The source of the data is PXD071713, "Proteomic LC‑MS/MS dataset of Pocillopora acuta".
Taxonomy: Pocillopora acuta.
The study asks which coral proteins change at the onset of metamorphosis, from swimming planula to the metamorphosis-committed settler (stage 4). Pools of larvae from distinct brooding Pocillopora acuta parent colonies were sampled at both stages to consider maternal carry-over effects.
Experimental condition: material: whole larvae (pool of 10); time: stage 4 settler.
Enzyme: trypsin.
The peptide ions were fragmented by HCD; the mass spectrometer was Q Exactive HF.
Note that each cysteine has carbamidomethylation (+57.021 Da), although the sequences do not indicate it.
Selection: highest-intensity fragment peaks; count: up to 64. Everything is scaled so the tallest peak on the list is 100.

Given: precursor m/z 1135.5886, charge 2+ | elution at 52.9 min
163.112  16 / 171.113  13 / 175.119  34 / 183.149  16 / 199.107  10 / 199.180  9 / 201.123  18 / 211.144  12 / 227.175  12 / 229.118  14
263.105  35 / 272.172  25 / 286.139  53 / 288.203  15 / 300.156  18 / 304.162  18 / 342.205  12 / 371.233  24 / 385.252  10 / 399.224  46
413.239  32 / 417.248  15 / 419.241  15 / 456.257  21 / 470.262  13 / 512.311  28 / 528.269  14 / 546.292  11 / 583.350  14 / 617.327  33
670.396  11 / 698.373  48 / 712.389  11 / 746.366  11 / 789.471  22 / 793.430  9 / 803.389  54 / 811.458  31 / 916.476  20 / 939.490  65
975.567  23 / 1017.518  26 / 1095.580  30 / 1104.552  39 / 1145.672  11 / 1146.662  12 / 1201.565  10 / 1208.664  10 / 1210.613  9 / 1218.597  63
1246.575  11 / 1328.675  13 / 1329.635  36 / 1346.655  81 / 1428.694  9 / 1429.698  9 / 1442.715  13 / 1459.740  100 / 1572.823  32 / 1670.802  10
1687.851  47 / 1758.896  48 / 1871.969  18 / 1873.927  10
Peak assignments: 175.12: y1; 304.16: y2; 417.25: y3; 546.29: y4; 617.33: y5; 746.37: y6; 803.39: y7; 916.48: y8; 1017.52: y9; 1104.55: y10; 1218.60: y11; 1346.66: y12; 1459.74: y13; 1572.82: y14; 1687.85: y15; 1758.90: y16; 1871.97: y17; 171.11: b2; 286.14: b3; 399.22: b4; 512.31: b5; 583.35: b6; 698.37: b7; 811.46: b8; 1201.57: y11-NH3; 1329.64: y12-NH3; 1442.72: y13-NH3; 199.18: internal-IL-CO; 201.12: internal-DI-CO; 227.18: internal-IL; 229.12: internal-DI; 300.16: internal-LAD; 342.21: internal-DIL; 413.24: internal-DILA; 470.26: internal-DIIQ
Top hit: AVDILADIIQNSTLGEAEIER
Posterior probability: 90%
Modified residues: none | Formula: C97H164N26O36 | Mass error: -7.7 ppm | Cleavages seen: 19 of 20 | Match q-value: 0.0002 | Source protein: Mitochondrial-processing peptidase subunit beta (pdam_00016064, A0A3M6TVL9)